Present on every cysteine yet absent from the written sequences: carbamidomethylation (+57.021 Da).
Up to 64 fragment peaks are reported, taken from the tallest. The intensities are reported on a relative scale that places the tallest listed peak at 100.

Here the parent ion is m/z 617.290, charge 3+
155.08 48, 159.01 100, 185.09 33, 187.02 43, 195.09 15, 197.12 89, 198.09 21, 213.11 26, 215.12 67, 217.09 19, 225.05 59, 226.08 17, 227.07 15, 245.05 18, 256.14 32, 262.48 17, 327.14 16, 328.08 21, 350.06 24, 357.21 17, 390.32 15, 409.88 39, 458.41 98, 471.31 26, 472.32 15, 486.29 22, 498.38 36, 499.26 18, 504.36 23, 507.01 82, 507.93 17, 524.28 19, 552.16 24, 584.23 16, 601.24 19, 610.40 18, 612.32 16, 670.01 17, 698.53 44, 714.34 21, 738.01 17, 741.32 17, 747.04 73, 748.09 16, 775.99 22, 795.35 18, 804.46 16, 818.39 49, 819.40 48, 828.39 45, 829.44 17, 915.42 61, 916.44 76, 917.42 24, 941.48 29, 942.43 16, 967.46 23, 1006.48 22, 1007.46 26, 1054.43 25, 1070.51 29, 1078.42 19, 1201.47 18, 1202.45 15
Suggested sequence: ELDPDDSHLNLDETTK[Label:13C(6)15N(2)] (99%)
Elemental formula: C70[13C]6H120N18[15N]2O33
Theoretical neutral mass: 1848.8469 Da
Backbone bonds with an ion: 12 of 15
From protein: Bromodomain-containing protein 9 (BRD9, Q9H8M2)
Position in protein: 514-529
Species: Homo sapiens
Assigned peaks: 155.08 is y1; 215.12 is a2; 225.05 is b2-H2O; 256.14 is y2; 357.21 is y3; 471.31 is y8^2; 486.29 is y4; 498.38 is y13^3; 552.16 is b5-H2O; 584.23 is y5-NH3; 601.24 is y5; 698.53 is y12^2; 714.34 is y6; 747.04 is y13^2; 804.46 is y14^2; 828.39 is y7; 829.44 is y7 13C; 941.48 is y8; 942.43 is y8 13C; 1078.42 is y9

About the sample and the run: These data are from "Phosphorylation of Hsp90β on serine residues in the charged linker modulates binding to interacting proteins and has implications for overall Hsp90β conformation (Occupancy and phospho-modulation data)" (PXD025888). Sampled organism(s): Homo sapiens. Spectra from Orbitrap Fusion. Expect fragment mass errors of up to 0.5 m/z.